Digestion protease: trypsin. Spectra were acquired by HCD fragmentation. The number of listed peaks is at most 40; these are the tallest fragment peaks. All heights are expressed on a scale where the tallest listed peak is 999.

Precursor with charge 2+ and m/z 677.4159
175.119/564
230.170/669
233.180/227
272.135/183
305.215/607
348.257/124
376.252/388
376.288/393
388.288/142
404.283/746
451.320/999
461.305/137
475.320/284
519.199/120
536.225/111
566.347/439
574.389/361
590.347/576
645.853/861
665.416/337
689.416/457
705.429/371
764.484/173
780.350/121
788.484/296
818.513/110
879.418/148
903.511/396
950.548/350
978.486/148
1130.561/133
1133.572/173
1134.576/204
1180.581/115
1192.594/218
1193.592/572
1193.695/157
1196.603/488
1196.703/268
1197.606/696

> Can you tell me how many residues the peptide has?
Number of residues: 7.

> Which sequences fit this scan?
[TMTpro]-VGEVVDK[TMTpro]
Reliability: firm, 99%
Not ruled out: n/a

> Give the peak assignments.
451.320 y1, 566.347 y2, 665.416 y3, 764.484 y4, 950.548 y6, 404.283 b1, 461.305 b2, 590.347 b3, 689.416 b4, 788.484 b5, 903.511 b6, 376.288 a1, 305.215 intact tag
Another precursor seems to contribute: [TMTpro]-AVVMISC[Carbamidomethyl]NR/2 at m/z 677.37, with 175.119 y1, 475.320 b2, 536.225 y4, 574.389 b3, 705.429 b4, 780.350 y6, 818.513 b5, 879.418 y7, 978.486 y8